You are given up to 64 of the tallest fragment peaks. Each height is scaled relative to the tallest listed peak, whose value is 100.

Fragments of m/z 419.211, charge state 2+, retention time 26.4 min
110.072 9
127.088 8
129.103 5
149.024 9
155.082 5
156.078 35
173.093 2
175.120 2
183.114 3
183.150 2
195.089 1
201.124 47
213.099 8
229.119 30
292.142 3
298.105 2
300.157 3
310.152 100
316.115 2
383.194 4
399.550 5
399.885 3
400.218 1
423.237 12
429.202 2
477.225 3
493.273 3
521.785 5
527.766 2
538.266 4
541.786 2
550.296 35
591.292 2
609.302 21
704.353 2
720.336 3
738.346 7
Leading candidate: VEADIPGH (almost certain)
Molecular formula: C36H56N10O13; Calculated monoisotopic mass: 836.4028 Da; Explained intensity: 78%; From protein: Myoglobin (MB, P02144); Protein positions: 18-25; Taxon: Homo sapiens; Observed mass: 836.407 Da
Matched peaks: 110.072 -> Imm-H, 127.088 -> int PG-28, 155.082 -> int PG, 156.078 -> y1, 195.089 -> y2-18, 201.124 -> a2, 213.099 -> y2, 229.119 -> b2, 292.142 -> y3-18, 298.105 -> int EAD-18, 300.157 -> b3, 310.152 -> y3, 316.115 -> int EAD, 383.194 -> int DIPG, 423.237 -> y4, 429.202 -> int EADI, 538.266 -> y5, 591.292 -> y6-18, 609.302 -> y6, 720.336 -> y7-18, 738.346 -> y7

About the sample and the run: The sample is from Homo sapiens. Fragmentation used: HCD.